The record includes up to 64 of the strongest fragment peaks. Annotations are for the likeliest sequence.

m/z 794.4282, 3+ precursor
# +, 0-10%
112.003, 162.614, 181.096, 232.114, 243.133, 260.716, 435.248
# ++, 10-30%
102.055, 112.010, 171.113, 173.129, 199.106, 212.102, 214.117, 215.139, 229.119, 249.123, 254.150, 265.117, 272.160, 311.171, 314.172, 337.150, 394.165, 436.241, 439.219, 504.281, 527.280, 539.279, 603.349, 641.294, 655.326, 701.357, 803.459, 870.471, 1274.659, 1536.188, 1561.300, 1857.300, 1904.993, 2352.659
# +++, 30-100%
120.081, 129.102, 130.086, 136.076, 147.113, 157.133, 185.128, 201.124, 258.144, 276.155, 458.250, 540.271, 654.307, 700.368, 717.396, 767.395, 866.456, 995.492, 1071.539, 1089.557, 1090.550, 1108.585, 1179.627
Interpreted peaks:
102.055	immonium E
120.081	immonium F
129.102	y_1-H2O
130.086	y_1-NH3
136.076	immonium Y
147.113	y_1
157.133	LA-CO internal
171.113	PT-CO internal
173.129	SL-CO internal
181.096	PT-H2O internal
185.128	LA internal
199.106	PT internal
201.124	SL internal
212.102	NP internal
214.117	VN internal
215.139	LE-CO internal
229.119	DI internal
243.133	LE internal
254.150	SLA-H2O internal
258.144	y_2-H2O
265.117	TY internal
272.160	SLA internal
276.155	y_2
311.171	VNP internal
314.172	ALE internal
439.219	y_3
458.250	b_8 2+
504.281	b_4
540.271	y_4
603.349	b_5
654.307	y_5
700.368	b_6-NH3
717.396	b_6
767.395	y_6
866.456	y_7
995.492	y_8
1071.539	b_10-H2O
1089.557	b_10
1108.585	y_9
1179.627	y_10
Suggested sequence: KFDIVNPTSSLALEVLNTYEK
Chance of being right: 99%
Alternative assignments: -
Theoretical neutral mass: 2380.2526 Da | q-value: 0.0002 | From protein: HEAT repeat domain-containing protein (TPE_2203, S5ZPW6)

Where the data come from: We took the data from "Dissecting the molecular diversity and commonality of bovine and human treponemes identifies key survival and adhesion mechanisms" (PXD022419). Conditions of this sample: organism: Treponema pedis; material: cell pellet. Enzyme: trypsin. Data acquired on Q Exactive.